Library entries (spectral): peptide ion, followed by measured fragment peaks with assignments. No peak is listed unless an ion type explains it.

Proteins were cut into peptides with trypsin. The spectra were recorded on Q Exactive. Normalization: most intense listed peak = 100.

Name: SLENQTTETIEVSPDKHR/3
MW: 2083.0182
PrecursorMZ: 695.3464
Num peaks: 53
157.097 2 SP-CO internal
173.128 100 a(2)
175.119 20 y(1)
185.092 6 SP internal
187.144 5 TI-CO internal
197.128 2 TI-H2O internal
201.123 28 b(2)
203.103 8 TT internal
212.103 2 QT-H2O internal
213.087 7 PD internal
215.139 9 TI internal
216.098 2 EN-CO internal
226.082 14 EN-H2O internal
230.114 2 QT internal
231.098 7 TE internal
243.109 9 NQ internal
243.135 6 LE internal
244.091 5 EN internal
312.181 8 y(2)
314.134 6 TTE-H2O internal
326.680 4 y(5)++
330.168 4 b(3)
332.144 3 TTE internal
341.183 2 PDK internal
354.139 4 ENQ-H2O internal
370.198 3 y(6)++
372.151 2 ENQ internal
433.195 2 TTET internal
440.273 24 y(3)
444.210 2 b(4)
484.250 3 y(8)++
555.303 3 y(4)
591.317 3 y(10)++
635.323 2 y(5)-NH3
652.355 22 y(5)
655.838 2 y(11)++
706.369 4 y(12)++
721.370 2 y(6)-H2O
722.364 3 y(6)-NH3
739.385 33 y(6)
756.886 5 y(13)++
812.405 3 y(14)-NH3++
838.455 20 y(7)
869.433 3 y(15)-NH3++
933.452 2 y(16)-H2O++
942.467 2 y(16)++
949.490 4 y(8)-H2O
967.495 26 y(8)
1080.583 11 y(9)
1181.632 10 y(10)
1310.666 6 y(11)
1411.728 4 y(12)
1512.774 2 y(13)
Confidence: almost certain, 99%

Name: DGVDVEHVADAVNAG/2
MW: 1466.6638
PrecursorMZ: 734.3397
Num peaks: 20
147.076 36 y(2)
158.093 67 NA-CO internal
173.056 17 b(2)
186.087 94 NA internal
214.118 27 VN internal
244.094 34 y(3)-NH3
261.117 29 y(3)
272.124 27 b(3)
366.177 27 VEH internal
387.148 34 b(4)
423.195 21 HVAD internal
519.230 19 b(10)++
724.326 37 a(7)
752.321 65 b(7)
851.392 65 b(8)
922.424 43 b(9)
1037.445 79 b(10)
1090.474 16 b(11)-H2O
1108.488 100 b(11)
1207.553 22 b(12)
Confidence: almost certain, 99%

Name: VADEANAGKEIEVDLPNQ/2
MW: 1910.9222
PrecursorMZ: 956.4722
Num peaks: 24
129.066 3 y(1)-H2O
130.050 7 y(1)-NH3
143.118 3 a(2)
147.076 11 y(1)
171.113 5 b(2)
243.108 4 y(2)-H2O
244.092 17 y(2)-NH3
261.119 32 y(2)
286.140 6 b(3)
316.111 5 ADE internal
340.159 6 y(3)-H2O
341.145 38 y(3)-NH3
358.172 100 y(3)
387.152 4 ADEA internal
415.185 4 b(4)
471.255 9 y(4)
486.222 3 b(5)
583.239 3 b(6)-NH3
654.280 3 b(7)-NH3
671.298 5 b(7)
967.448 3 b(10)-H2O
985.459 8 b(10)
1227.576 3 b(12)
1441.680 4 b(14)
Confidence: almost certain, 99%

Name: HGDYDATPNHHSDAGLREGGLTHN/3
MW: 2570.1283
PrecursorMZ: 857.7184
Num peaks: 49
136.076 18 immonium Y
167.093 22 a(2)
195.088 100 b(2)
212.102 9 PN internal
225.098 35 HS internal
239.114 23 TH internal
252.109 14 y(2)-H2O
253.092 17 y(2)-NH3
270.120 52 y(2)
275.125 11 HH internal
292.104 35 b(3)-H2O
310.114 51 b(3)
349.160 12 PNH internal
371.165 13 y(3)
445.182 14 a(4)
473.175 18 b(4)
562.796 9 y(11)++
570.190 12 b(5)-H2O
588.204 51 b(5)
598.299 9 y(6)
659.235 20 b(6)
688.274 11 PNHHSD internal
723.845 10 y(14)-NH3++
724.278 10 b(13)++
732.360 16 y(14)++
742.274 31 b(7)-H2O
760.285 34 b(7)
792.378 11 y(15)-NH3++
800.885 13 y(15)++
897.919 18 y(17)-NH3++
906.431 23 y(17)++
954.377 12 b(9)-NH3
971.383 23 b(9)
983.964 9 y(19)-NH3++
992.485 12 y(19)++
1036.523 8 y(10)-NH3
1053.539 10 y(10)
1080.450 11 a(10)
1090.448 8 b(10)-H2O
1107.552 25 y(11)-NH3
1108.445 21 b(10)
1124.580 34 y(11)
1142.524 13 b(22)-H2O++
1222.583 8 y(12)-NH3
1239.607 11 y(12)
1309.612 21 y(13)-NH3
1326.643 29 y(13)
1446.671 12 y(14)-NH3
1463.692 12 y(14)
Confidence: almost certain, 99%